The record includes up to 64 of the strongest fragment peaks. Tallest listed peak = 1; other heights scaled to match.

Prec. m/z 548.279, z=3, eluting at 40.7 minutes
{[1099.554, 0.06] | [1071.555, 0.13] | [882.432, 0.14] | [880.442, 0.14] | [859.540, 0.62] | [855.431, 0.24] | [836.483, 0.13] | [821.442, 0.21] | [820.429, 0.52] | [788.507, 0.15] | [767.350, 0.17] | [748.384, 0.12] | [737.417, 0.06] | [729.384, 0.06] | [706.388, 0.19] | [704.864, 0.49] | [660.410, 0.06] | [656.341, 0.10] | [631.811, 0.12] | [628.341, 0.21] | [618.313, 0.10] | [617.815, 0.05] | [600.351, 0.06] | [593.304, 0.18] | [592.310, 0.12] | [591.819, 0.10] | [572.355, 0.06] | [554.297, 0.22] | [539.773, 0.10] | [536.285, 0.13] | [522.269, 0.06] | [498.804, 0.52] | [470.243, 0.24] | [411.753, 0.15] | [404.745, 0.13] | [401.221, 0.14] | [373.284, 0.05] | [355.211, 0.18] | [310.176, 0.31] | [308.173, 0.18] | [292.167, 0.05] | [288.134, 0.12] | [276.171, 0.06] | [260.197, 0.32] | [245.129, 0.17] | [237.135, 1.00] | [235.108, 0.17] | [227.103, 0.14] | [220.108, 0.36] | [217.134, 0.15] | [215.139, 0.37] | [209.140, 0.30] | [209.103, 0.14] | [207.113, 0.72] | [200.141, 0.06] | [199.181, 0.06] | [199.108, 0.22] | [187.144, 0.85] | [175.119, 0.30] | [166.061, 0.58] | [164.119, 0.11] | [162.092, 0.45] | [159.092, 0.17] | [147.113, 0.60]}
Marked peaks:
147.113,y1 +K
310.176,y2 +Y
554.297,y4 +PF
591.819,y9²⁺
656.341,y10²⁺ +E
704.864,y11²⁺ +P
470.243,y11³⁺
748.384,y12²⁺ +S
235.108,b2 +FS
292.167,y2-H2O
536.285,y4-H2O
207.113,a2
Sequences that fit: {"FSPENTRKEPFYK": "99%"}
PTMs: none
Matched intensity: 23%
Bond coverage: 7 of 12
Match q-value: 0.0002
Protein: Antithrombin-III (SERPINC1, A0A9L0S3J2)
Position in protein: 323-335
Organism: Equus caballus

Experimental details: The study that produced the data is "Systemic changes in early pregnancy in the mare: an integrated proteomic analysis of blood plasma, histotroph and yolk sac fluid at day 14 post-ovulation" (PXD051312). The sample under study is from Equus caballus. Proteins were cut into peptides with trypsin. Note that fragmentation was by HCD.